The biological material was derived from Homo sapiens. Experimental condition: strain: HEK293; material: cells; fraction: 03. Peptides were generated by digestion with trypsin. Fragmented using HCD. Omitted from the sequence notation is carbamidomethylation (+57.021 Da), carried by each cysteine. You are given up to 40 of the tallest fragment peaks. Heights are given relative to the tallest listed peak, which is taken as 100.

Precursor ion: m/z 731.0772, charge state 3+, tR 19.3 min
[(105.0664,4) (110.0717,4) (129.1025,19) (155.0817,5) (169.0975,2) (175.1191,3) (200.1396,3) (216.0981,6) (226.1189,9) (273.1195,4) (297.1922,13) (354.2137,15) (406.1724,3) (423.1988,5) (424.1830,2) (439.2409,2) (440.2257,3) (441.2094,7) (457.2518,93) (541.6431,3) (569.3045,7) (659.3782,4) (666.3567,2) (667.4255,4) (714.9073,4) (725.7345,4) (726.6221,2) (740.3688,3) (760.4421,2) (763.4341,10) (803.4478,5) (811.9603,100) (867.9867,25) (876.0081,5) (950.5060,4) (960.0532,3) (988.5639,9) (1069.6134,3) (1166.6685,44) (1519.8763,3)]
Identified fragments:
175.1191: y1 +R
457.2518: y4 +PQG
740.3688: y7 +PAD
950.5060: y9 +PL
714.9073: y13^2
763.4341: y14^2 +P
811.9603: y15^2 +P
876.0081: y16^2 +K
960.0532: y18^2 +PA
988.5639: y19^2 +G
659.3782: y19^3
216.0981: b2 +SQ
273.1195: b3 +G
441.2094: b5 +PA
569.3045: b6 +K
666.3567: b7 +P
867.9867: b17^2
439.2409: y4-H2O
440.2257: y4-NH3
803.4478: y15-NH3^2
423.1988: b5-H2O
424.1830: b5-NH3
155.0817: internal GP
169.0975: internal PA
200.1396: internal AK
226.1189: internal PQ
297.1922: internal PAK
354.2137: internal GPAK
Top candidate: SQGPAKPPPPRKPLPADPQGR
Confidence: very strong, 99%
Other possibilities: nothing close
Modified residues: none
Molecular formula: C97H159N31O27
Error: +3.5 ppm
Backbone bonds with an ion: 10 of 20
From protein: Disintegrin and metalloproteinase domain-containing protein 15 (ADAM15, Q13444)
Precursor neutral mass: 2190.210 Da